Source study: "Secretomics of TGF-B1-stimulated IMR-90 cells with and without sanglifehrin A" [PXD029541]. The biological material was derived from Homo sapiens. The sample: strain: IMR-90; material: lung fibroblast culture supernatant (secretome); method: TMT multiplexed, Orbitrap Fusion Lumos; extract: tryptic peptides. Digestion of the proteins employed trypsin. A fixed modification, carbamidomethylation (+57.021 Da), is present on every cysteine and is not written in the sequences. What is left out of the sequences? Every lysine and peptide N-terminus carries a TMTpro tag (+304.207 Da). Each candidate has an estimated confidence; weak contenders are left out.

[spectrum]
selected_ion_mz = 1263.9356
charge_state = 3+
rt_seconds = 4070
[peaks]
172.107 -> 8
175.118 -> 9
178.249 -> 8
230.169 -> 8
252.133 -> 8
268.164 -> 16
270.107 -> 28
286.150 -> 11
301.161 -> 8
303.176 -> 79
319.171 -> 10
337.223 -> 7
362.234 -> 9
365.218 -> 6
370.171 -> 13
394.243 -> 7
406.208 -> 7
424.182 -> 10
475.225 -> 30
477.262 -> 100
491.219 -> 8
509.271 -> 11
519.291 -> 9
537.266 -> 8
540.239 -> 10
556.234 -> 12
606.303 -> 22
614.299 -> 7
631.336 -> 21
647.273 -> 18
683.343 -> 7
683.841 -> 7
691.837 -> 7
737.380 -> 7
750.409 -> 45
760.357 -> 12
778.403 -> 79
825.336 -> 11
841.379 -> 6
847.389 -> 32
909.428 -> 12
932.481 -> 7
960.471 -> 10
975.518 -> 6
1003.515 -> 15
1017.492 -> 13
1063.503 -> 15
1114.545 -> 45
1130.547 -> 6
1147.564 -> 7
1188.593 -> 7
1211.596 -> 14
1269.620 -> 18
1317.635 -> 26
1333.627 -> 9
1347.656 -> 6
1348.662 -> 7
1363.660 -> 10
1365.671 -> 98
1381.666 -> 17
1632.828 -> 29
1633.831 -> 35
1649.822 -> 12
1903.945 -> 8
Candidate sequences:
#1 GDPGFPGAQGEP(ox)GSQGEPGDPGLPGPPGLSIGDGDQR [35%]
#2 GDPGFPGAQGEPGSQGEP(ox)GDPGLPGPPGLSIGDGDQR [35%]
Positional isomers that this scan does not fully resolve.
Peak labels (top candidate): {"175.118": "y1", "303.176": "y2", "475.225": "y4", "647.273": "y6", "760.357": "y7", "847.389": "y8", "960.471": "y9", "1017.492": "y10", "1114.545": "y11", "1211.596": "y12", "606.303": "y12^2+", "1365.671": "y14", "683.343": "y14^2+", "1632.828": "y17", "362.234": "b1", "477.262": "b2", "631.336": "b4", "778.403": "b5", "932.481": "b7", "1003.515": "b8", "1188.593": "b10", "1317.635": "b11", "286.150": "y2-NH3", "1347.656": "y14-H2O", "750.409": "a5", "975.518": "a8", "252.133": "internal-PGP", "268.164": "internal-PGL", "270.107": "internal-DPG", "365.218": "internal-PGLP", "406.208": "internal-PGPPG", "424.182": "internal-PGDPG", "519.291": "internal-PGLPGP", "537.266": "internal-PGDPGL", "540.239": "internal-PGAQGE", "683.841": "y14^2+ iso1", "1348.662": "y14-H2O iso1", "1633.831": "y17 iso1"}